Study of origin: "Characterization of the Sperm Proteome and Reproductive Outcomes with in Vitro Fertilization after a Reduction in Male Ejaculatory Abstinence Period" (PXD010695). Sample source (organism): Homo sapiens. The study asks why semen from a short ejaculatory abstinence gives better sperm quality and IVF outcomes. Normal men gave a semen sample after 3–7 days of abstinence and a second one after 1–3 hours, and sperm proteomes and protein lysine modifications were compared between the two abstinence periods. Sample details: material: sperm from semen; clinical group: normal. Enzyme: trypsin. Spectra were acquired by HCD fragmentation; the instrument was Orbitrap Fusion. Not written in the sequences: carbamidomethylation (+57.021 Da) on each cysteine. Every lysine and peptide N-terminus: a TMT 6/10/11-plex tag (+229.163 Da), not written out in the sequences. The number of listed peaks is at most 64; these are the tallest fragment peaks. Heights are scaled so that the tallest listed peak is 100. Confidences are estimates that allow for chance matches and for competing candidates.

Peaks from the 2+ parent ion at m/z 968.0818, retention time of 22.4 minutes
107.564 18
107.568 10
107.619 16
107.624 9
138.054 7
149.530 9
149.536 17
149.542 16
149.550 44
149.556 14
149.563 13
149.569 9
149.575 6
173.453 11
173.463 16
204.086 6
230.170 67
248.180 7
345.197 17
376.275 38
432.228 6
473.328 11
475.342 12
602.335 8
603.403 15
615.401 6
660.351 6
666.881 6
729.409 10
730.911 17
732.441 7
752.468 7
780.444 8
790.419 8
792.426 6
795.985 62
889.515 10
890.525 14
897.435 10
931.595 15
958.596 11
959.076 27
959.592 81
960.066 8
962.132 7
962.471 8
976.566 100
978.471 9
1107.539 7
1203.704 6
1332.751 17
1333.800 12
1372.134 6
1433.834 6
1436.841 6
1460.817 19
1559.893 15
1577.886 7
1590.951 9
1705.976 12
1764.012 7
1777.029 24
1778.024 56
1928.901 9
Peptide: DSGLKPFEQVK
P(correct): 99%
Calculated mass: 1934.1445 Da; Error: +2.3 ppm; Matched intensity: 53%; Bonds covered: 8 of 10; Observed mass: 1934.149 Da
Matched peaks:
230.17 whole tag
345.20 b1
376.28 y1
432.23 b2
475.34 y2
602.34 b4
603.40 y3
615.40 internal-SGLK
666.88 b8++
730.91 b9++
732.44 y4
752.47 y9++
780.44 b10++
795.99 y10++
931.60 a5
959.08 p-H2O++
959.59 b5
976.57 y6
1203.70 b7
1332.75 b8
1460.82 b9
1559.89 b10
1590.95 y10